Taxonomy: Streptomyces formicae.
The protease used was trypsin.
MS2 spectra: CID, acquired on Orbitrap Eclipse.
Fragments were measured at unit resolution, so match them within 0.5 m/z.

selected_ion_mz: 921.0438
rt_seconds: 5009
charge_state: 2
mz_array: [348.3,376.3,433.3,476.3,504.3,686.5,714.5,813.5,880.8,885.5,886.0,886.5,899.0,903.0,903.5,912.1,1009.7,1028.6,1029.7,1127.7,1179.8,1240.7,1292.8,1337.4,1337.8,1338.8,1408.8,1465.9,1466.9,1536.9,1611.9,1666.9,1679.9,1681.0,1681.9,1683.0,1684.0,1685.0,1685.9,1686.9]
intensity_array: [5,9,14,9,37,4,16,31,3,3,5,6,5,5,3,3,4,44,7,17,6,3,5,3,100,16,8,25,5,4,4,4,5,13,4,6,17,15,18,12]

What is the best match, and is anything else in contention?
1. (+304.21)-AGAPIVPVAVLGSTER (99%)

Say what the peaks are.
1028.6 y_10; 1127.7 y_11; 1240.7 y_12; 1337.8 y_13; 1408.8 y_14; 1465.9 y_15; 376.3 b_1; 433.3 b_2; 504.3 b_3; 714.5 b_5; 813.5 b_6; 1009.7 b_8; 1179.8 b_10; 1292.8 b_11; 1666.9 b_15; 348.3 a_1; 476.3 a_3; 686.5 a_5; 912.1 precursor-H2O²⁺; 1029.7 y_10 isotope; 1338.8 y_13 isotope; 1466.9 y_15 isotope